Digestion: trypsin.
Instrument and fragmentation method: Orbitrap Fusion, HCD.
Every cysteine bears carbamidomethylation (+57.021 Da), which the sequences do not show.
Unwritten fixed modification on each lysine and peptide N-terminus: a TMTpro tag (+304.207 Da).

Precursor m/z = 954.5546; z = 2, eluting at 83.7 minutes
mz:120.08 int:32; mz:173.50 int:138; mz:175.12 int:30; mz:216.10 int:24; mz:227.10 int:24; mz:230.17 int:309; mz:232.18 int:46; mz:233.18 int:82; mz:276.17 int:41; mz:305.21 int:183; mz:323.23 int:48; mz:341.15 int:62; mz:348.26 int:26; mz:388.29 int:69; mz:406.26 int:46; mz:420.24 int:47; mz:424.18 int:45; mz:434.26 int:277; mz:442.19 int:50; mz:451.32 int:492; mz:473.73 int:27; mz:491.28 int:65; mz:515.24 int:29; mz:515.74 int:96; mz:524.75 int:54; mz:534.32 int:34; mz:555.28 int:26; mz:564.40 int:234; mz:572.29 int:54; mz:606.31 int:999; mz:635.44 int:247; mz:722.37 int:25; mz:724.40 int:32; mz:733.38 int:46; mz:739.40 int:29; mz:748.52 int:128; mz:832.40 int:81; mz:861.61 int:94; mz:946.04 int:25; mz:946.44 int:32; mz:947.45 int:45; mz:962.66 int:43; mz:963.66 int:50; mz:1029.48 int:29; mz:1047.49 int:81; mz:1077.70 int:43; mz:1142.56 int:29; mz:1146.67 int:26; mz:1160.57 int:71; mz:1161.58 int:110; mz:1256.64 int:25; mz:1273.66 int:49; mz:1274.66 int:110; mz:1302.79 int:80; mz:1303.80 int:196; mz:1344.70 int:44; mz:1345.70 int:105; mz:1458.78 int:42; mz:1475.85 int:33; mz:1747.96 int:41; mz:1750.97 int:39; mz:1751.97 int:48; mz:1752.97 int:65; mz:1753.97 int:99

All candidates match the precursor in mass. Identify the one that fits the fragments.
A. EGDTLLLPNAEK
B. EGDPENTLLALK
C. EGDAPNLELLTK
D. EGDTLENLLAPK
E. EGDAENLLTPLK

(B)
Totals of matched b and y ions: 5 for A, 16 for B, 5 for C, 5 for D and 7 for E.

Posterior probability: 0.90
Identified fragments: 216.10 -> internal NT; 227.10 -> internal PE; 305.21 -> whole tag; 341.15 -> internal PEN; 406.26 -> a1; 434.26 -> b1; 442.19 -> internal PENT; 451.32 -> y1; 491.28 -> b2; 555.28 -> internal PENTL; 564.40 -> y2; 606.31 -> b3; 635.44 -> y3; 748.52 -> y4; 832.40 -> b5; 861.61 -> y5; 946.04 -> prec-17^2+; 946.44 -> b6; 962.66 -> y6; 963.66 -> y6 13C; 1029.48 -> b7-18; 1047.49 -> b7; 1142.56 -> b8-18; 1160.57 -> b8; 1256.64 -> b9-17; 1273.66 -> b9; 1302.79 -> y9; 1344.70 -> b10